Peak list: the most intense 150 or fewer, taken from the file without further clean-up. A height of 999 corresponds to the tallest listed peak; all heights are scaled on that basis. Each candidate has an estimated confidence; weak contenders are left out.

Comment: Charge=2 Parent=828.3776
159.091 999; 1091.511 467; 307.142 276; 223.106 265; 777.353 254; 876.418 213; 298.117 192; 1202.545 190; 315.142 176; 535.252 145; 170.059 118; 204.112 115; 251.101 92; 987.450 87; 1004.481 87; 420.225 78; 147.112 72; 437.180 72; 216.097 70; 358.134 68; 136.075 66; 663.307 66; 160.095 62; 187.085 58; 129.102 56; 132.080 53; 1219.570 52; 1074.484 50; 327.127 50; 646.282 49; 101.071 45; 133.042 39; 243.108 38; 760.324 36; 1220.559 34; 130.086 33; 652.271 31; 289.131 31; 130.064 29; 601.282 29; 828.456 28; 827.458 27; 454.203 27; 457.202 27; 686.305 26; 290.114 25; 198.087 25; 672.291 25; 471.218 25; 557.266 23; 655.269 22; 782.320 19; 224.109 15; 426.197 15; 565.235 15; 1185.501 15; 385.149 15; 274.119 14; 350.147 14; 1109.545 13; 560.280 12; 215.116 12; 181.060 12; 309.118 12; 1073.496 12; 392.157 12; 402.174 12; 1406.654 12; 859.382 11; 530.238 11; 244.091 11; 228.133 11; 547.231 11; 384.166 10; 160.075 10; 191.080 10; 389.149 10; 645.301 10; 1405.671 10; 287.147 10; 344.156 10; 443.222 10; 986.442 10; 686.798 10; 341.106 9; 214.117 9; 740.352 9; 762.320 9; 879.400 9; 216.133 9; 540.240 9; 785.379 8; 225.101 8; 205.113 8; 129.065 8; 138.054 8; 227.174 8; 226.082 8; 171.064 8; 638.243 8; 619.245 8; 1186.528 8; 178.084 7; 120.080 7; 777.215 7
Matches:
* SYWQSQVNQDIC[+57.0215]K (prob. 99%)
Modified residues: carbamidomethylation on C12; Precursor mass error: -0.2 ppm; Bond coverage: 11 of 12; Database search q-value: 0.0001; Taxon: Homo sapiens; Measured neutral mass: 1654.741 Da; Residues whose order the peaks leave open: S1-Y2
Peaks accounted for:
101.071  immonium Q
129.102  y1-H2O
130.086  y1-NH3
133.042  immonium C(cam)
136.075  immonium Y
147.112  y1
159.091  immonium W
160.095  immonium W M+1
198.087  internal-QS-H2O
214.117  internal-VN
216.097  internal-QS
223.106  a2
224.109  a2 M+1
228.133  internal-QV
243.108  internal-NQ
244.091  internal-QD
251.101  b2
274.119  internal-IC[+57.0215]
287.147  internal-WQ-CO
289.131  y2-H2O
290.114  y2-NH3
307.142  y2
315.142  internal-WQ
344.156  internal-QSQ
350.147  internal-YW
358.134  internal-NQD
384.166  internal-WQS-H2O
389.149  internal-DIC[+57.0215]
402.174  internal-WQS
420.225  y3
437.180  b3
443.222  internal-QSQV
457.202  internal-VNQD
471.218  internal-NQDI
535.252  y4
547.231  b4-H2O
565.235  b4
601.282  y10-H2O^2+
645.301  y5-H2O
646.282  y5-NH3
652.271  b5
663.307  y5
760.324  y6-NH3
762.320  b6-H2O
777.353  y6
876.418  y7
879.400  b7
987.450  y8-NH3
1004.481  y8
1073.496  y9-H2O
1074.484  y9-NH3
1091.511  y9
1202.545  y10-NH3
1219.570  y10

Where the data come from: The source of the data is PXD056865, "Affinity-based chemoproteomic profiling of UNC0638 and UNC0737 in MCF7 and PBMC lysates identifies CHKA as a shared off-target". The sample was sourced from Homo sapiens. Sample conditions: strain: peripheral blood mononuclear cells; material: whole cell lysate; extract: affinity pull-down on immobilised UNC0965 (biotinylated UNC0638). Proteins were proteolysed with trypsin. Instrument for these spectra: Q Exactive. Where isotope peaks gave a fragment's charge, it was converted to its singly charged m/z.